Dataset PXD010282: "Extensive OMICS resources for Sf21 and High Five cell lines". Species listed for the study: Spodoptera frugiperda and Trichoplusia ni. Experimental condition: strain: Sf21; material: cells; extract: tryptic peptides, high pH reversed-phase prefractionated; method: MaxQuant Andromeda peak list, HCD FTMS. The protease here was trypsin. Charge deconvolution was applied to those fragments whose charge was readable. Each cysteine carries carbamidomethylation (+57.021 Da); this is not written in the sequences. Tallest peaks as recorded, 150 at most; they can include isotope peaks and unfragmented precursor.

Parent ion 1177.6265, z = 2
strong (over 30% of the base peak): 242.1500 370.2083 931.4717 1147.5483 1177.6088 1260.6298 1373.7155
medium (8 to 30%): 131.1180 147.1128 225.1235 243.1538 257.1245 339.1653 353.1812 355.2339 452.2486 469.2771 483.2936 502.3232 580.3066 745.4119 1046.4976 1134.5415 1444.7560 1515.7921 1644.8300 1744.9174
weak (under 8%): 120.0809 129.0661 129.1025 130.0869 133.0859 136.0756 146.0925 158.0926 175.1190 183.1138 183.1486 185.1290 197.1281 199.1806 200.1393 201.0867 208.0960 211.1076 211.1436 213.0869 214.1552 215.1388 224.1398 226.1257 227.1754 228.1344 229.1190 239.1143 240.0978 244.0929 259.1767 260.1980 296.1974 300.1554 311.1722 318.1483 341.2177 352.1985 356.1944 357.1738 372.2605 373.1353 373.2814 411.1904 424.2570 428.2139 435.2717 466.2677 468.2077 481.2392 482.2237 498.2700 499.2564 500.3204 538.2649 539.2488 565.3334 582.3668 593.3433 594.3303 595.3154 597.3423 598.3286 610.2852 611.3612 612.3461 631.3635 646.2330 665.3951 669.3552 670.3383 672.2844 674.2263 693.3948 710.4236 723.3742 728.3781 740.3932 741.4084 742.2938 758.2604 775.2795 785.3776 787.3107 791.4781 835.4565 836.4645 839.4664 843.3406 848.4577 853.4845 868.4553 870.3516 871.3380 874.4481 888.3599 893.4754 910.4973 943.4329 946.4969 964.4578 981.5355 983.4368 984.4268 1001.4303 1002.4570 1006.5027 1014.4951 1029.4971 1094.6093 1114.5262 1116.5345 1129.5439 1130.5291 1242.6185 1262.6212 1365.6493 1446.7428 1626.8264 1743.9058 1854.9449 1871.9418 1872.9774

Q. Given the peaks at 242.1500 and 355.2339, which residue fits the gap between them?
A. They sit 113.0839 apart, and that matches leucine or isoleucine (L/I) (residue mass 113.0841).

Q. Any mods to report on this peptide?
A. No modification to report.

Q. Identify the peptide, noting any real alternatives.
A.
#1 LQLQQVEAALLTDGENEELLK 0.99

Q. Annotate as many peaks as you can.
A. 129.1025 -> y1-H2O; 130.0869 -> y1-NH3; 147.1128 -> y1; 185.1290 -> int AL; 197.1281 -> int LT-H2O; 199.1806 -> int LL-CO; 200.1393 -> int QV-CO; 201.0867 -> int EA; 211.1076 -> int VE-H2O; 214.1552 -> a2; 215.1388 -> int LT; 224.1398 -> b2-H2O; 225.1235 -> b2-NH3; 226.1257 -> b2-NH3 M+1; 227.1754 -> int LL; 228.1344 -> int QV; 229.1190 -> int VE; 242.1500 -> b2; 243.1538 -> b2 M+1; 244.0929 -> int EN; 257.1245 -> int QQ; 260.1980 -> y2; 300.1554 -> int VEA; 339.1653 -> int QVE-H2O; 355.2339 -> b3; 356.1944 -> int QQV; 357.1738 -> int QVE; 370.2083 -> int QLQ; 373.1353 -> int ENE; 373.2814 -> y3; 428.2139 -> int QVEA; 466.2677 -> b4-NH3; 469.2771 -> int LQQV; 483.2936 -> b4; 498.2700 -> int QLQQ; 502.3232 -> y4; 593.3433 -> b5-H2O; 594.3303 -> b5-NH3; 631.3635 -> y5; 693.3948 -> b6-NH3; 710.4236 -> b6; 728.3781 -> y6-NH3; 745.4119 -> y6; 839.4664 -> b7; 874.4481 -> y7; 893.4754 -> b8-NH3; 910.4973 -> b8; 931.4717 -> y8; 981.5355 -> b9; 1046.4976 -> y9; 1094.6093 -> b10; 1129.5439 -> y10-H2O; 1130.5291 -> y10-NH3; 1147.5483 -> y10; 1242.6185 -> y11-H2O; 1260.6298 -> y11; 1373.7155 -> y12; 1444.7560 -> y13; 1515.7921 -> y14; 1626.8264 -> y15-H2O; 1644.8300 -> y15; 1743.9058 -> y16; 1744.9174 -> y16 M+1; 1854.9449 -> y17-NH3; 1871.9418 -> y17

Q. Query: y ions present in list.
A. y1, y2, y3, y4, y5, y6, y7, y8, y9, y10, y11, y12, y13, y14, y15, y16 and y17.

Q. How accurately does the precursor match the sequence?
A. The m/z calculates to 1177.6261, so the error is +0.3 ppm.

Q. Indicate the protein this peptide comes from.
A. SFRICE_012409 (LOC118279172, A0A2H1X269, Spodoptera frugiperda), residues 10 to 30.

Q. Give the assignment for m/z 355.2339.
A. Identity of m/z 355.2339: b3 - the first 3 residues (LQL), charge 1+.